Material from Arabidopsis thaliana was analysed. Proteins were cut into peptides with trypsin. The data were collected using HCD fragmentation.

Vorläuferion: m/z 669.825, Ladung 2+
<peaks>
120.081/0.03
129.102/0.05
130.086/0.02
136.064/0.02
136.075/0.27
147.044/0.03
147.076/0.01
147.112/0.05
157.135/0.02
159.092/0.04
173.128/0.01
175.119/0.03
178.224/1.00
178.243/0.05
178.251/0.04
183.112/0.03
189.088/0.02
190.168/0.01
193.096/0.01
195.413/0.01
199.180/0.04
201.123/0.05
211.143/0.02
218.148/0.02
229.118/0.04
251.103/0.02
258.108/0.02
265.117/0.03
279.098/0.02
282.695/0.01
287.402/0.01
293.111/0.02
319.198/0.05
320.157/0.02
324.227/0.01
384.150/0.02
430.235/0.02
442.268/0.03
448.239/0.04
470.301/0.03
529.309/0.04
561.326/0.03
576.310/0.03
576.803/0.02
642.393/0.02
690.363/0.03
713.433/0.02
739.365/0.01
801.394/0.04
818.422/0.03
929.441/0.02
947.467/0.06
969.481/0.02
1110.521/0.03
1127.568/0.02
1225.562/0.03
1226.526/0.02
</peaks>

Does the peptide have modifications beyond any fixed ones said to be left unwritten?
No, none to report.

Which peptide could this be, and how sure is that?
LDYEQELETAK - 99%

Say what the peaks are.
129.102: y1-18
130.086: y1-17
136.075: immonium Y
147.112: y1
201.123: a2
218.148: y2
229.118: b2
319.198: y3
430.235: y4-18
448.239: y4
561.326: y5
690.363: y6
801.394: y7-17
818.422: y7
929.441: y8-18
947.467: y8
1110.521: y9
1225.562: y10

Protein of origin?
Actin-7 (ACT7, P53492), residues 223 to 233 (not unique: other genes encoding it, 2).